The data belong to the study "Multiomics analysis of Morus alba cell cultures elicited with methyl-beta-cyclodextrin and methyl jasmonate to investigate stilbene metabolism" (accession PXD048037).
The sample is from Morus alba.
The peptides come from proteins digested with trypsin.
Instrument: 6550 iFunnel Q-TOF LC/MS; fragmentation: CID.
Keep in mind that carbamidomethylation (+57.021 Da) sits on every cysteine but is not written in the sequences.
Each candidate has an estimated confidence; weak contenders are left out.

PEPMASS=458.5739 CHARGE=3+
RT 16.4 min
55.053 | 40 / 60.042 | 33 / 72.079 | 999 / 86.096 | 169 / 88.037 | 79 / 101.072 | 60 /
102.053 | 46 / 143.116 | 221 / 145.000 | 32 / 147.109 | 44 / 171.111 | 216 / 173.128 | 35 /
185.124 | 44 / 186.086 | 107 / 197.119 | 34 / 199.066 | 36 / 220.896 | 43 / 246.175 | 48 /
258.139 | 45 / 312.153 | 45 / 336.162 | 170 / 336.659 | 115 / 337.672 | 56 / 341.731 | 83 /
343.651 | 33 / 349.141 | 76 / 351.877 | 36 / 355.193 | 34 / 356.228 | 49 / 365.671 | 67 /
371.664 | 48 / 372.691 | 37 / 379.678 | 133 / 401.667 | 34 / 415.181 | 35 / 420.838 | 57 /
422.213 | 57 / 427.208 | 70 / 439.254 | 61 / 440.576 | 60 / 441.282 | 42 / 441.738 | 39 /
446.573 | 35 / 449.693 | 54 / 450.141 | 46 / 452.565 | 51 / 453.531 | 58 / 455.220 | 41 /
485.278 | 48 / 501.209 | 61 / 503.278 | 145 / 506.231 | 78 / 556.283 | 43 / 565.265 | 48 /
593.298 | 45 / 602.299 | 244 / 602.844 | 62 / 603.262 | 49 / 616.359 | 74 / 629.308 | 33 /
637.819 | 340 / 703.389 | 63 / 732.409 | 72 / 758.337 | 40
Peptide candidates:
1) VADRNDSIEQVK	firm
Mods: none
Formula: C56H96N18O22
Precursor mass error: +3.8 ppm
Share of listed intensity explained: 60%
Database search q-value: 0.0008
Fragment annotation: 72.079 imm(V); 637.819 y(11)++; 602.299 y(10)++; 143.116 a(2); 171.111 b(2); 336.162 b(6)++; 86.096 imm(L/I); 503.278 y(4); 379.678 b(7)++; 616.359 y(5); 427.208 b(8)-H2O++; 703.389 y(6); 452.565 p-H2O+++; 356.228 y(3)-H2O; 246.175 y(2); 485.278 y(4)-H2O; 102.053 imm(E); 593.298 y(10)-H2O++; 258.139 a(3); 556.283 b(5); 758.337 b(7); 629.308 y(11)-NH3++